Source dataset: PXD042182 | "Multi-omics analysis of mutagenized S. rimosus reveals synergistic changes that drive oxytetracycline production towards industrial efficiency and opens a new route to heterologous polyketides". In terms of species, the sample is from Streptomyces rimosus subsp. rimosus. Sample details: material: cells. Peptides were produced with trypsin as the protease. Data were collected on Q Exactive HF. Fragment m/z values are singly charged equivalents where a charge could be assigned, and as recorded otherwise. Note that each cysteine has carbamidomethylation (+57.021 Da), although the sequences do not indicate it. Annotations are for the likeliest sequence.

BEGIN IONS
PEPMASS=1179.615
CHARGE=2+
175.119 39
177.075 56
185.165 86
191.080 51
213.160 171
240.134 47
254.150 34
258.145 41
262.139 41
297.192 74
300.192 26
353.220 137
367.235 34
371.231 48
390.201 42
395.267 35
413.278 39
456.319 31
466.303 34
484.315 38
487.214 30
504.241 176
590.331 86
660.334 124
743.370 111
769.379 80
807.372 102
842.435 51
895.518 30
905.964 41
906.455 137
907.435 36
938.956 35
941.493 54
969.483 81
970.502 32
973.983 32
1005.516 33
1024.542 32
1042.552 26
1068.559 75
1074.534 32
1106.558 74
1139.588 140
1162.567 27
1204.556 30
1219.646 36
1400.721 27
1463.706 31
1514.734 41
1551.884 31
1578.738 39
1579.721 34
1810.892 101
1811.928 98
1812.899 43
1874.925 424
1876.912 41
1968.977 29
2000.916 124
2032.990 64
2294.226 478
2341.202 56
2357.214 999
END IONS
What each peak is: {"262.139": "y2+", "390.201": "y3+", "504.241": "y4+", "660.334": "y6+", "807.372": "y7+", "1005.516": "y9+", "1106.558": "y10+", "1219.646": "y11+", "1463.706": "y13+", "1578.738": "y14+", "1874.925": "y17+", "2032.990": "y19+", "213.160": "b2+", "413.278": "b4+", "484.315": "b5+", "895.518": "b9+", "1139.588": "b11+", "1551.884": "b15+", "487.214": "y4-NH3+", "743.370": "y7-CH4SO+", "842.435": "y8-CH4SO+", "1042.552": "y10-CH4SO+", "1514.734": "y14-CH4SO+", "395.267": "b4-H2O+", "466.303": "b5-H2O+", "185.165": "a2+", "456.319": "a5+", "240.134": "internal-APA", "297.192": "internal-PAK", "300.192": "internal-TVV"}
Best match: VLISAPAKDEDITVVM(ox)GVNQDK
Conf.: almost certain, 99%
Modified residues: oxidation on M16
Formula: C101H172N26O36S
Matched intensity: 40%
Bonds covered: 14 of 21
Source protein: Glyceraldehyde-3-phosphate dehydrogenase 2 (gap2, A0ABY3Z951)
Residues: 118-139
Organism: Streptomyces rimosus
Observed mass: 2357.215 Da
Residues the ladder does not order: V1-L2, P6-K8, E10-D11, G17-V18, D21-K22